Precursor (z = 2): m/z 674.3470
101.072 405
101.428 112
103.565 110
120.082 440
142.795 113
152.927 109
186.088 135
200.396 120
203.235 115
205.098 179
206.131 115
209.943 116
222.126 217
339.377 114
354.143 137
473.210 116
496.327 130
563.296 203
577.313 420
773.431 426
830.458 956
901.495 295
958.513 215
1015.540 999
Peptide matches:
1. FGQGGAGPVGGQGPR(+6), near certain
Modified residues: a heavy SILAC label on R15
Formula: C51[13C]6H88N20O18
Theoretical neutral mass: 1346.6787 Da
Mass error: +0.6 ppm
Matched intensity: 71%
Precursor neutral mass: 1346.679 Da
Order not shown by the fragments: F1-G2, P8-V9, G10-R15
Ion assignments: y6 = 577.313 | y8 = 773.431 | y9 = 830.458 | y10 = 901.495 | y11 = 958.513 | y12 = 1015.540 | b2 = 205.098 | int. GQ = 186.088 | imm Q = 101.072 | imm F = 120.082

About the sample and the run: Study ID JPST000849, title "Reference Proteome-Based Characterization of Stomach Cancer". The sample derives from Homo sapiens. The sample: strain: MKN-74; material: cells; health: stomach cancer; fraction: fraction 7. The enzyme used for digestion was trypsin. Instrument: Q Exactive, HCD.